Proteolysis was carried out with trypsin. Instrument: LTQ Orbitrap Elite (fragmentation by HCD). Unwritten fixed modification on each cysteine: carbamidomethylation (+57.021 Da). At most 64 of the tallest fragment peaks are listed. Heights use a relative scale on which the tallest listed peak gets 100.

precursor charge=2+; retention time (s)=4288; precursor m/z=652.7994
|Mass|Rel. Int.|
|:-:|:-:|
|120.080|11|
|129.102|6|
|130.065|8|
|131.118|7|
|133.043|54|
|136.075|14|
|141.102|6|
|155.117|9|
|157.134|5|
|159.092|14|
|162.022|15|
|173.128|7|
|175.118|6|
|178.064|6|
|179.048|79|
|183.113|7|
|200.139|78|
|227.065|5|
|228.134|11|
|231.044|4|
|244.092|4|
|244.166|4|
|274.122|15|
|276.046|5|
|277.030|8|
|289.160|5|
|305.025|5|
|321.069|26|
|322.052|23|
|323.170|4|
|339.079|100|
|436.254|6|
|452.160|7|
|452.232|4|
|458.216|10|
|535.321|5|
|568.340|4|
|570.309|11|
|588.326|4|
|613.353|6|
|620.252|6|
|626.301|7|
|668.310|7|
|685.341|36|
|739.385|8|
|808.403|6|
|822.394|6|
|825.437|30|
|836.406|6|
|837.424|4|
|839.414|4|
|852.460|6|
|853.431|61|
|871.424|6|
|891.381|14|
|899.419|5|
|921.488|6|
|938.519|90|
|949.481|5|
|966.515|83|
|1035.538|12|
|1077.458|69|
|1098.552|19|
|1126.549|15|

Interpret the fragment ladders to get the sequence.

The precursor ion at m/z 652.7994 carries charge 2+, so its neutral mass is 1303.584 Da.

For the y series, read from the C-terminus and start from water plus a proton (19.018):
y1 179.048: +160.030 = C(+57.02)
y2 339.079: +160.031 = C(+57.02)
y3 452.160: +113.081 = L/I
y5 620.252: +168.092 = a gap, perhaps A + P
y7 891.381: +271.129 = a gap, perhaps D + R
y8 1077.458: +186.077 = W
Interval from the last y ion to the full peptide (MH+): 227.13 = a gap, perhaps A + R, or L/I + N, or Q + V

Start at 1.007 (a proton) and follow the b series from the N-terminus:
b2 228.134: +227.127 = a gap, perhaps A + R, or L/I + N, or Q + V
b4 570.309: +342.175 = a gap, perhaps R + W
b5 685.341: +115.032 = D
b7 853.431: +168.090 = a gap, perhaps A + P
b8 966.515: +113.084 = L/I
b9 1126.549: +160.034 = C(+57.02)
The whole peptide (MH+ - H2O) lies 160.03 above the last b ion, matching C(+57.02)

The complement of y 891.381 lies 156.09 from b 570.309: R

So far the sequence reads <227.127>WRD<168.090>LCC, with masses in place of the unread parts. Leu and Ile weigh the same, so both are written L.

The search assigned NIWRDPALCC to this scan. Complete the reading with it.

227.127 Da is NI, whose residues add up to 227.127.
168.090 Da is PA, whose residues add up to 168.090.
Calculated mass 1303.580 Da; observed 1303.584 Da.

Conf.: very high, 99%
Identified fragments:
ion	m/z
y2	339.079
a8	938.519
b8	966.515
y1	179.048
a2	200.139
y8	1077.458
b7	853.431
immonium C(cam)	133.043
b5	685.341
a7	825.437
y2-H2O	321.069
a9	1098.552
b9	1126.549
int. LC	274.122
y7	891.381
immonium W	159.092
b4	570.309
b2	228.134
int. WRD	458.216
b5-NH3	668.310
y3	452.160
y5	620.252
b7-NH3	836.406
b8-NH3	949.481